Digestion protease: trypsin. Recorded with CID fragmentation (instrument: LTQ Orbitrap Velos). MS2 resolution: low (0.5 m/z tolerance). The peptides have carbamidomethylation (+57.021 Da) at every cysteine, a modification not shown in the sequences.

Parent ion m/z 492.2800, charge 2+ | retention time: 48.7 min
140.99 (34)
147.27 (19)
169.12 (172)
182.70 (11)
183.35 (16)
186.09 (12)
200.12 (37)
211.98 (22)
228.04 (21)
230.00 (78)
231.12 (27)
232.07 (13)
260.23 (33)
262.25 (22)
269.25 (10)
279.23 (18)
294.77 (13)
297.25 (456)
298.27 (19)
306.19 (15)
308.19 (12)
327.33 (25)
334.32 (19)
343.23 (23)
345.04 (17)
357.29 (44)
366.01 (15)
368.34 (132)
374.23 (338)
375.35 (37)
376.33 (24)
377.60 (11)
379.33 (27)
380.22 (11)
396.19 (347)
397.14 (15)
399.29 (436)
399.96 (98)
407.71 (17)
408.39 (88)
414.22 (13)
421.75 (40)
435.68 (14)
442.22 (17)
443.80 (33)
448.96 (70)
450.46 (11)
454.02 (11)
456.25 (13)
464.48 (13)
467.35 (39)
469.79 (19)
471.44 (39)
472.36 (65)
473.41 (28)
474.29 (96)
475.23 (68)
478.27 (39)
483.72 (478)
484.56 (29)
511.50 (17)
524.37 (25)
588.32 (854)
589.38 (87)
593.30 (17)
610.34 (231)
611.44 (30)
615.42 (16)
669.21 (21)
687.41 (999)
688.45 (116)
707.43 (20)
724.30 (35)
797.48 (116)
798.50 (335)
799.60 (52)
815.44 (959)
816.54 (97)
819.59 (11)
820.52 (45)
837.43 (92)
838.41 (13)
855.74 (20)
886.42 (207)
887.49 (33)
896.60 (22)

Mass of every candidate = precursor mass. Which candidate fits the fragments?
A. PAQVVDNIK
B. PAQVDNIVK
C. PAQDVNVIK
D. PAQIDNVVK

It is A, PAQVVDNIK.

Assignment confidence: 99%
Peak labels: 260.23: y2, 374.23: y3, 588.32: y5, 687.41: y6, 815.44: y7, 408.39: y7++, 886.42: y8, 443.80: y8++, 169.12: b2, 297.25: b3, 396.19: b4, 610.34: b6, 724.30: b7, 837.43: b8, 357.29: y3-NH3, 797.48: y7-H2O, 478.27: b5-NH3, 483.72: prec-H2O++, 375.35: y3 iso1, 397.14: b4 iso1, 589.38: y5 iso1, 611.44: b6 iso1, 688.45: y6 iso1, 816.54: y7 iso1, 838.41: b8 iso1, 887.49: y8 iso1